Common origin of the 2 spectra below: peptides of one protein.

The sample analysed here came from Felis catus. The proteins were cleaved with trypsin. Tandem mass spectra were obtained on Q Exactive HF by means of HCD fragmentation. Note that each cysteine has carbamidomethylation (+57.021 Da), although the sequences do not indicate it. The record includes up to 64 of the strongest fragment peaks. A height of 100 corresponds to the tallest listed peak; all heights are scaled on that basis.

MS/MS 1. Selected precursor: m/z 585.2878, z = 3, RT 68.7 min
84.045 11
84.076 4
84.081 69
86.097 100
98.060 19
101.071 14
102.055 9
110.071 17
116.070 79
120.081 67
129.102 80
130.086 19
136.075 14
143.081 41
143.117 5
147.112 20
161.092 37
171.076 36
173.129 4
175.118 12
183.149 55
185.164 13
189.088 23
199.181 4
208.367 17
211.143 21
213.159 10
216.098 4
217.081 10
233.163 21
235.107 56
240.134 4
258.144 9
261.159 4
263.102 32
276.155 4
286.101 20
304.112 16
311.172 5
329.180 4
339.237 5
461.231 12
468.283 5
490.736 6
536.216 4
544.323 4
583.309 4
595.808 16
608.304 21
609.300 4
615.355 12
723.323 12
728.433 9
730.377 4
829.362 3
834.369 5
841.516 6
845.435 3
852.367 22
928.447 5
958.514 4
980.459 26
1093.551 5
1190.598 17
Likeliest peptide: STDFIPIKEDFGQEK (prob. 99%)
Annotated peaks: 147.112 y1; 276.155 y2; 461.231 y4; 608.304 y5; 723.323 y6; 852.367 y7; 980.459 y8; 490.736 y8^2; 1093.551 y9; 1190.598 y10; 595.808 y10^2; 189.088 b2; 304.112 b3; 129.102 y1-H2O; 130.086 y1-NH3; 258.144 y2-H2O; 834.369 y7-H2O; 171.076 b2-H2O; 286.101 b3-H2O; 161.092 a2; 183.149 internal IP-CO; 211.143 internal IP; 217.081 internal TD; 233.163 internal FI-CO; 235.107 internal DF-CO; 261.159 internal FI; 263.102 internal DF; 339.237 internal PIK; 468.283 internal PIKE; 583.309 internal PIKED; 730.377 internal PIKEDF; 84.045 immonium E-H2O; 84.081 immonium K-NH3; 86.097 immonium L/I; 101.071 immonium Q; 102.055 immonium E; 120.081 immonium F

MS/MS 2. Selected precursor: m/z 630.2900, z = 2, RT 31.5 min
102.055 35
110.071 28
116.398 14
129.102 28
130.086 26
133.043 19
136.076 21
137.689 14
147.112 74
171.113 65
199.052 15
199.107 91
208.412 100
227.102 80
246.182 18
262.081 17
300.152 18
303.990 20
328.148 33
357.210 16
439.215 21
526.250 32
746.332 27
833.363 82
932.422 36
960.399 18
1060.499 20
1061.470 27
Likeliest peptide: TPEVSGYSYEK (prob. 99%)
Annotated peaks: 147.112 y1; 439.215 y3; 526.250 y4; 746.332 y6; 833.363 y7; 932.422 y8; 1061.470 y9; 199.107 b2; 328.148 b3; 129.102 y1-H2O; 130.086 y1-NH3; 171.113 a2; 300.152 a3; 227.102 internal PE; 102.055 immonium E; 136.076 immonium Y

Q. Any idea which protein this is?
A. Microtubule associated protein 1B (MAP1B, A0ABI7Y8G7).